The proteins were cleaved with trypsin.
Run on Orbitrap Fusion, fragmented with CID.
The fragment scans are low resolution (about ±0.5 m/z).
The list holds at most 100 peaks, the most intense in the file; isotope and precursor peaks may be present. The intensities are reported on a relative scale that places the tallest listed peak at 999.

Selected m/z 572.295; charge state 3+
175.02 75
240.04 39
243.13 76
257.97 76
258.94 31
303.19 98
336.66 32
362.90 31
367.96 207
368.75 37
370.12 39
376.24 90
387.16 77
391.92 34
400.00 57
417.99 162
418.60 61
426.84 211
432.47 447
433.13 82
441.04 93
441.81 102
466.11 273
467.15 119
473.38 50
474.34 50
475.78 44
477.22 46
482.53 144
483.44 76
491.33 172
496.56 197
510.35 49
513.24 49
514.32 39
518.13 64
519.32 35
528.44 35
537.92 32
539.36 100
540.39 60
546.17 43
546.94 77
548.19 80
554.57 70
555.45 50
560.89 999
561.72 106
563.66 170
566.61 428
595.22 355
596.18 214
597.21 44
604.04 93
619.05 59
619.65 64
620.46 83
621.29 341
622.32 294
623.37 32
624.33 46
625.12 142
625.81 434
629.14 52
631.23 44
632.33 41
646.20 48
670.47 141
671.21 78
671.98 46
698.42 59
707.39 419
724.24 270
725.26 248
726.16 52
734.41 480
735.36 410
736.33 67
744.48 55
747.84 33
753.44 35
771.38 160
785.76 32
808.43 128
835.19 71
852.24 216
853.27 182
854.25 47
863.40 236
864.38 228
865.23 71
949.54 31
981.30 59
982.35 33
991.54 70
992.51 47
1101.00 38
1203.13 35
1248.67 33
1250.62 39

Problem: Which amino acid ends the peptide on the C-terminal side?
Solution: Arginine (R).

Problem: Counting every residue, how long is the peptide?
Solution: Length: 11 residues.

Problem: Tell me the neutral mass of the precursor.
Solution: 1713.863 Da, i.e. (m/z − 1.00728) × 3.

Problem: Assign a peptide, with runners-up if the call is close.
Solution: [TMT6plex]-MFILEQEEYQR
Match probability: 99%

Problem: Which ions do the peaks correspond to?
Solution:
175.02 y1
303.19 y2
466.11 y3
595.22 y4
724.24 y5
852.24 y6
426.84 y6²⁺
981.30 y7
491.33 y7²⁺
548.19 y8²⁺
604.04 y9²⁺
621.29 b3
734.41 b4
863.40 b5
432.47 b5²⁺
991.54 b6
496.56 b6²⁺
560.89 b7²⁺
625.81 b8²⁺
771.38 b10²⁺
566.61 parent-H2O³⁺
982.35 y7+i
992.51 b6+i

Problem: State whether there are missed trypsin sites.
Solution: Missed cleavages: none.

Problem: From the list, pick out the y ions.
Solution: y1, y2, y3, y4, y5, y6, y7, y8 and y9.